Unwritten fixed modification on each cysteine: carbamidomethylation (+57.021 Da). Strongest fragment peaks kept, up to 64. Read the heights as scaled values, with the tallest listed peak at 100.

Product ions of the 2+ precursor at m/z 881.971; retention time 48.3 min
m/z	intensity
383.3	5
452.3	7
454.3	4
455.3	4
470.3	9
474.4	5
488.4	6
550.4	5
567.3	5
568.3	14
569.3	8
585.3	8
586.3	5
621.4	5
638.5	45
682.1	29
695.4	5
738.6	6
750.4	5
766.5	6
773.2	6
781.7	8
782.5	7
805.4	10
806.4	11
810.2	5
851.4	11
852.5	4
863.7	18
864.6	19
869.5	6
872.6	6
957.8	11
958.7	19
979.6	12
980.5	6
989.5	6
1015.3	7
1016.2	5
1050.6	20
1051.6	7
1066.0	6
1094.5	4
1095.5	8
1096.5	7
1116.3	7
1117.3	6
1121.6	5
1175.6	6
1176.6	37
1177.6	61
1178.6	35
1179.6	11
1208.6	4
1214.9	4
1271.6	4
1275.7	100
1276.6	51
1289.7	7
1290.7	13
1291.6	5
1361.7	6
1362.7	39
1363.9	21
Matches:
1) VTSISPGAAQTEFSLVR 0.99
Mods: none
Molecular formula: C77H127N21O26
Organism: Chlamydomonas reinhardtii
Precursor neutral mass: 1761.927 Da
Residues the ladder does not order: V1-S3, S14-R17
Ion assignments: 383.3 b4-H2O+, 470.3 b5-H2O+, 474.4 y4+, 488.4 b5+, 567.3 b6-H2O+, 568.3 b6-NH3+, 585.3 b6+, 621.4 y5+, 638.5 y12++, 682.1 y13++, 695.4 b8-H2O+, 738.6 y14++, 750.4 y6+, 766.5 b9-H2O+, 851.4 y7+, 852.5 y7+ isotope, 979.6 y8+, 980.5 y8+ isotope, 1050.6 y9+, 1051.6 y9+ isotope, 1121.6 y10+, 1178.6 y11+, 1179.6 y11+ isotope, 1271.6 b13-H2O+, 1275.7 y12+, 1276.6 y12+ isotope, 1289.7 b13+, 1362.7 y13+, 1363.9 y13+ isotope

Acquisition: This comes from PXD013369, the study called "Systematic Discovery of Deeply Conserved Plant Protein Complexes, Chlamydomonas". The sample was obtained from Chlamydomonas reinhardtii. Recorded for this sample: run type: fraction series; material: whole cells; fraction: 50. Protein digestion was performed with trypsin. Fragmented using CID. Fragment m/z values are accurate only to about 0.5.